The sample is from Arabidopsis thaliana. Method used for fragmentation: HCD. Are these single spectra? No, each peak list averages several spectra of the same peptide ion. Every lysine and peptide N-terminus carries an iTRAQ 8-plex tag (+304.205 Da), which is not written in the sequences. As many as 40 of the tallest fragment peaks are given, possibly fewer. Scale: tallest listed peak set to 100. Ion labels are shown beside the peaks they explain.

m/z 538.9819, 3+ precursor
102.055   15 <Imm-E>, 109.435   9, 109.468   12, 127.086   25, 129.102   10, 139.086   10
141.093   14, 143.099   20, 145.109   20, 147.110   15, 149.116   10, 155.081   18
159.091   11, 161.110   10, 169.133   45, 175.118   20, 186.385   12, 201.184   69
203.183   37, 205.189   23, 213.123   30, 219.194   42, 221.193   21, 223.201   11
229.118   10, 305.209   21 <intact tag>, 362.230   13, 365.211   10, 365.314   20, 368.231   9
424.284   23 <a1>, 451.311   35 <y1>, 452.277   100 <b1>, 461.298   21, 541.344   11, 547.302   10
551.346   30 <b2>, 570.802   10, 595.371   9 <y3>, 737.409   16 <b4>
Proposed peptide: FVEGPVSGSK
Match probability: 0.99
Alternatives: none
Modifications: only the fixed ones
Explained intensity: 29%
Bond coverage: 5 of 9
Source protein: Glyoxylate/succinic semialdehyde reductase 1 (GLYR1, Q9LSV0)
Species: Arabidopsis thaliana